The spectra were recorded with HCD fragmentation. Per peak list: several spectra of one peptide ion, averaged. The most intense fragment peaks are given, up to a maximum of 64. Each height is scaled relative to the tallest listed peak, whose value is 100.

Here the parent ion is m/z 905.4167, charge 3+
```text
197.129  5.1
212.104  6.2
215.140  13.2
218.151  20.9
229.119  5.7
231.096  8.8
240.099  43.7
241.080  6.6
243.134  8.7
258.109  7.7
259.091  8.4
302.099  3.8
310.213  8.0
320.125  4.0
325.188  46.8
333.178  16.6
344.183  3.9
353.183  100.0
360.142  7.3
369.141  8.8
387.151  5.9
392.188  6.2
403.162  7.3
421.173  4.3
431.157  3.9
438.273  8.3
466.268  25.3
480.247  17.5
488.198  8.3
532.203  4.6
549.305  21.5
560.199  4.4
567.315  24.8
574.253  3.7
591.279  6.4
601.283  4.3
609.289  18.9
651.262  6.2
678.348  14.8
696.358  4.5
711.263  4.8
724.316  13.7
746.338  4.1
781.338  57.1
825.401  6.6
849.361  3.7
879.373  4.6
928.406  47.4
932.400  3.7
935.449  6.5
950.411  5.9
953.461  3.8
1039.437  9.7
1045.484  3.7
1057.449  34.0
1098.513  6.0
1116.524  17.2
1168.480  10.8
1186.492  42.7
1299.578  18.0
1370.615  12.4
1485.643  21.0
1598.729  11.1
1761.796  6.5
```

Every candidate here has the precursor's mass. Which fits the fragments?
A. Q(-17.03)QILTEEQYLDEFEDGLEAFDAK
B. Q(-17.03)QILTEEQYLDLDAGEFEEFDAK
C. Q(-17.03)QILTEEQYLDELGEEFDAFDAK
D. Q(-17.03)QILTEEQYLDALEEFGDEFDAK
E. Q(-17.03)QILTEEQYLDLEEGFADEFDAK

Q(-17.03)QILTEEQYLDALEEFGDEFDAK, labeled D. How many b and y ions match? 15 for A, 16 for B, 15 for C, 22 for D and 17 for E.

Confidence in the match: secure, 99%
Fragment assignments: y2+ 218.151, y3+ 333.178, y4+ 480.247, y5+ 609.289, y6+ 724.316, y7+ 781.338, y8+ 928.406, y9+ 1057.449, y10+ 1186.492, y11+ 1299.578, y12+ 1370.615, y13+ 1485.643, y14+ 1598.729, y15+ 1761.796, b2+ 240.099, b3+ 353.183, b4+ 466.268, b5+ 567.315, b6+ 696.358, b7+ 825.401, b8+ 953.461, b9+ 1116.524, y5-H2O+ 591.279, y9-H2O+ 1039.437, y10-H2O+ 1168.480, b5-H2O+ 549.305, b6-H2O+ 678.348, b8-H2O+ 935.449, b9-H2O+ 1098.513, a2+ 212.104, a3+ 325.188, a4+ 438.273, internal LT-H2O 197.129, internal LT 215.140, internal LD 229.119, internal TE 231.096, internal EE-H2O 241.080, internal LE 243.134, internal EQ 258.109, internal EE 259.091, internal GDE 302.099, internal FGD 320.125, internal LTE 344.183, internal TEE 360.142, internal EEQ-H2O 369.141, internal EEQ 387.151, internal YLD 392.188, internal EQY-H2O 403.162, internal EQY 421.173, internal TEEQ 488.198